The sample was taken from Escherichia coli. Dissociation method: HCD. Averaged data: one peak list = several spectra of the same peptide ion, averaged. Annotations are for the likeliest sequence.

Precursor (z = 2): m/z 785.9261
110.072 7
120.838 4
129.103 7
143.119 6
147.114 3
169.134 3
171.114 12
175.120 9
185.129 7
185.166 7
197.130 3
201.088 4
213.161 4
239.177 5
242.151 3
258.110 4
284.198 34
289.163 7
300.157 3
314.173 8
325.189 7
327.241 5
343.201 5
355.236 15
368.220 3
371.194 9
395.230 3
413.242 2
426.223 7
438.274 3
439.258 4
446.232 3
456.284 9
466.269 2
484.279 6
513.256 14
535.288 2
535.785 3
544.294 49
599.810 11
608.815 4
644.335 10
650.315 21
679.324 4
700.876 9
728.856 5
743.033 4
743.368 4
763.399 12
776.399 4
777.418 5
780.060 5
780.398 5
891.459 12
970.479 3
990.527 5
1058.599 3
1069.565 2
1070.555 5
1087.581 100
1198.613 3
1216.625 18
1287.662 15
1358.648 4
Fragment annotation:
* 110.072 = immonium H
* 143.119 = a2
* 169.134 = internal-PV-CO
* 171.114 = b2
* 175.120 = y1
* 185.129 = internal-LA
* 197.130 = internal-PV
* 201.088 = internal-AE
* 242.151 = internal-QI
* 284.198 = b3
* 289.163 = y3
* 314.173 = internal-LAE
* 325.189 = internal-PVQ
* 327.241 = a4
* 355.236 = b4
* 426.223 = y4
* 438.274 = internal-PVQI
* 446.232 = y8^2
* 456.284 = a5
* 466.269 = b5-H2O
* 484.279 = b5
* 513.256 = y5
* 535.288 = y10-H2O^2
* 535.785 = y10-NH3^2
* 544.294 = y10^2
* 599.810 = y11-H2O^2
* 608.815 = y11^2
* 644.335 = y12^2
* 650.315 = y6
* 700.876 = y13^2
* 763.399 = y7
* 777.418 = prec-NH3^2
* 891.459 = y8
* 990.527 = y9
* 1058.599 = b10
* 1069.565 = y10-H2O
* 1070.555 = y10-NH3
* 1087.581 = y10
* 1198.613 = y11-H2O
* 1216.625 = y11
* 1287.662 = y12
Candidate: GLLAEPVQIHSHGGR
Confidence: 0.99
Other candidates: none
Modifications: none
Intensity explained: 82%
Backbone bonds with an ion: 12 of 14
Source protein: Citrate lyase alpha chain (citF, P75726)
Location: 135-149
Order not shown by the fragments: G1-L2